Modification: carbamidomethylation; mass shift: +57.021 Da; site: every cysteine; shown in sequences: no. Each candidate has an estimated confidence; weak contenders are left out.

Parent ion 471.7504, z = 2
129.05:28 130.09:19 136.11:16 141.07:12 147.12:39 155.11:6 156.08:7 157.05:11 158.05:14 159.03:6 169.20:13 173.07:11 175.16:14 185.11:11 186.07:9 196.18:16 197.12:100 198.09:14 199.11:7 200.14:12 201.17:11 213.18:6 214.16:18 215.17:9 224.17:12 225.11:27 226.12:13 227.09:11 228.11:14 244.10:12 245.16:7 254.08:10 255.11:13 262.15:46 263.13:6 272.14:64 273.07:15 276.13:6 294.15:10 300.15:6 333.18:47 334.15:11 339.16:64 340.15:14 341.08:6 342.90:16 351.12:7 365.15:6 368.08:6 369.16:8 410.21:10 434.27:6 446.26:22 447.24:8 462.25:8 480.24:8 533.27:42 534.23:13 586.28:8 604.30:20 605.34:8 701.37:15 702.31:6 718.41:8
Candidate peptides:
1. (-nh3)-QLNASLADK: 0.99
Modified residues: ammonia loss on the N-terminus; Backbone bonds with an ion: 7 of 8; Observed mass: 941.486 Da
Fragment ions:
mz,ion
197.12,a2
339.16,b3
333.18,y3
262.15,y2
533.27,y5
147.12,y1
129.05,y1-H2O
225.11,b2
446.26,y4
604.30,y6
701.37,y7-NH3
534.23,y5 iso1
244.10,y2-H2O
410.21,b4
718.41,y7
605.34,y6 iso1
586.28,y6-H2O
480.24,b5-NH3
447.24,y4 iso1
702.31,y7-NH3 iso1

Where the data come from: Species in the dataset: Saccharomyces cerevisiae and Caenorhabditis elegans. Conditions of this sample: strain: BY4741 pdr5 deletion; material: whole-cell lysate; medium: SC-Ura with 2% galactose; time: 6 h galactose induction. Which instrument? Orbitrap Fusion Lumos. Fragment tolerance: 0.5 m/z.